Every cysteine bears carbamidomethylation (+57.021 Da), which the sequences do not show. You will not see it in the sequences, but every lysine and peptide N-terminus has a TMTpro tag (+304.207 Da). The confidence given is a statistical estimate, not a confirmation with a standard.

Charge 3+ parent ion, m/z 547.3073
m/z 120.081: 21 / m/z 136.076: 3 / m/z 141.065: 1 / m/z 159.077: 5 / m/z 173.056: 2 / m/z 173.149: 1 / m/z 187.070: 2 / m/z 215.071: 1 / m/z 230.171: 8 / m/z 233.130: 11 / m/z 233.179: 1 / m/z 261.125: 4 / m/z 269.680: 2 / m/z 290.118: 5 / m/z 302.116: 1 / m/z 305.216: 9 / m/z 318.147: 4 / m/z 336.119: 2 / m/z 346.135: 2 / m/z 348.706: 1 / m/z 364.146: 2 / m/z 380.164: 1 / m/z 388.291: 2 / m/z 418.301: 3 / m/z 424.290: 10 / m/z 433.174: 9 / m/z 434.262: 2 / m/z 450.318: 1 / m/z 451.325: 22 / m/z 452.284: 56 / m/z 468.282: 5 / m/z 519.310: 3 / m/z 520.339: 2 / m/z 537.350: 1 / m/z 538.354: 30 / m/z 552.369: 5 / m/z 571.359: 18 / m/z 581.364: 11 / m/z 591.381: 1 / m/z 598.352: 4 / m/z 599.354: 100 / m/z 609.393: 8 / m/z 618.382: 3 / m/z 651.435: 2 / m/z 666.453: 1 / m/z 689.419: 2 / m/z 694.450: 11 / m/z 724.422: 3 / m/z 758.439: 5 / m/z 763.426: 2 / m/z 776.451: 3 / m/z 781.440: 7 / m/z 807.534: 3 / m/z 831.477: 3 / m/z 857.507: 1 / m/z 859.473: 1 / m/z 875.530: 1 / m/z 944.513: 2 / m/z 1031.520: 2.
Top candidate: FFPYGDASK - 99%
Monoisotopic mass: 1638.8903 Da; Error: +6.0 ppm; Matched intensity: 79%; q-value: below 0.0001; Order taken from the database: none
Peak identities:
ion	m/z
b2	599.354
b1	452.284
y2	538.354
y1	451.325
immonium F	120.081
a2	571.359
PY-CO internal	233.130
a1	424.290
PYGD internal	433.174
cleaved tag	305.216
y3	609.393
y5	781.440
AS internal	159.077
PY internal	261.125
PYG internal	318.147
y4	724.422
immonium Y	136.076
a4	831.477
b6	1031.520
y5-H2O	763.426
GD internal	173.056
y2²⁺	269.680
YGD internal	336.119
DA internal	187.070
y2-H2O	520.339
y6	944.513
b4	859.473
AS-H2O internal	141.065
y3-H2O	591.381

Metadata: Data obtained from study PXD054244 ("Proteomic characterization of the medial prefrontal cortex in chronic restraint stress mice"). This sample is of Mus musculus origin. Experimental condition: material: medial prefrontal cortex. For digestion, trypsin was used. Tandem mass spectra were obtained on Orbitrap Fusion Lumos.